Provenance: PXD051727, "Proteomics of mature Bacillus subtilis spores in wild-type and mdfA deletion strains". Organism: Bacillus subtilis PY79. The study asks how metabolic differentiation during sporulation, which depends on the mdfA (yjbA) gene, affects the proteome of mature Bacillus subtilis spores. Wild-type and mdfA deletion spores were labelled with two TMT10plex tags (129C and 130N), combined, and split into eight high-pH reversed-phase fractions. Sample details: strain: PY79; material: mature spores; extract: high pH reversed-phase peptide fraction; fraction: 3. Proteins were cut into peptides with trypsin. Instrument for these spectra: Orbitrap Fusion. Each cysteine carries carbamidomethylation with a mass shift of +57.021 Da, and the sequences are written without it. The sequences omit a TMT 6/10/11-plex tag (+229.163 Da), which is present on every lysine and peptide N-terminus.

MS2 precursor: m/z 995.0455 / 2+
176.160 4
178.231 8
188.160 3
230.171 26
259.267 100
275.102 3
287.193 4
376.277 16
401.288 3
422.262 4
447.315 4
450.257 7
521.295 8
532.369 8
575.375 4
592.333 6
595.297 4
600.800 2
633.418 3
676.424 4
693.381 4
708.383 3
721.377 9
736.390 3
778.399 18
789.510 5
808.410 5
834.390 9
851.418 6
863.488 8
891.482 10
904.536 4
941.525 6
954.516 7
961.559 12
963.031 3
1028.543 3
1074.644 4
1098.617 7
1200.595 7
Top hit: GYAAEGIHGDLTQAK (99%)
Elemental formula: C82[13C]8H143N21[15N]2O27
Theoretical neutral mass: 1988.0733 Da
Precursor mass error: +1.6 ppm
Cleavages seen: 14 of 14
Protein match: DEAD-box ATP-dependent RNA helicase CshA (cshA, P96614)
Precursor neutral mass: 1988.076 Da
Peak identities: 230.171 tag ion | 287.193 b1 | 376.277 y1 | 422.262 a2 | 447.315 y2 | 450.257 b2 | 521.295 b3 | 575.375 y3 | 592.333 b4 | 600.800 b10++ | 676.424 y4 | 693.381 a5 | 721.377 b5 | 778.399 b6 | 789.510 y5 | 863.488 a7 | 891.482 b7 | 904.536 y6 | 961.559 y7 | 1028.543 b8 | 1098.617 y8 | 1200.595 b10